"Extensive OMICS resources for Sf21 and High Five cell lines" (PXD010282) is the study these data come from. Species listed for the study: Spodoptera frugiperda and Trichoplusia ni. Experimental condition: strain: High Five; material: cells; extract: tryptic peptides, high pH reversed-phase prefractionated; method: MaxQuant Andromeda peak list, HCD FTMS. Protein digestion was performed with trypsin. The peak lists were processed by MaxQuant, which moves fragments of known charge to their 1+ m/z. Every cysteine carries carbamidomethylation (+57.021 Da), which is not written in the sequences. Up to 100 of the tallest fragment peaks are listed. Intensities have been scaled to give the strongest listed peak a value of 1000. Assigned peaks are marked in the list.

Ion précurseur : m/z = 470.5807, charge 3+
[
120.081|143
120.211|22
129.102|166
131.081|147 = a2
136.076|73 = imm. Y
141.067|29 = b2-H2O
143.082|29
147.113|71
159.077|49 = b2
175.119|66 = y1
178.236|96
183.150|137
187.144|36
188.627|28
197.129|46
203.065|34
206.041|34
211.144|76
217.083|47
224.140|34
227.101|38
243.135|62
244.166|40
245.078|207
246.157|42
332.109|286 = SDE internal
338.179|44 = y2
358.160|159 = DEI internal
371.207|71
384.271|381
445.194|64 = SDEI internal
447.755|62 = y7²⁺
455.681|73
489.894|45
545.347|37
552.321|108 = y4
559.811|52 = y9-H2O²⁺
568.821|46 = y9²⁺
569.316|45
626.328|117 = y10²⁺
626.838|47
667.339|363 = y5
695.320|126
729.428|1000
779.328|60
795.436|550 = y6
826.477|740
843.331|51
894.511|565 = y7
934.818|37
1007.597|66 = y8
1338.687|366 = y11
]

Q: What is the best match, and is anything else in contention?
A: ASDEIVKDTLYR
Reliability: secure

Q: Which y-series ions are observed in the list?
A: y1, y2, y4, y5, y6, y7, y8, y9, y10 and y11.

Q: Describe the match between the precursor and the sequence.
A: Theory gives m/z 470.5805; the error is then +0.3 ppm.

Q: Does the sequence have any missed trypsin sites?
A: The peptide has 1, after K7.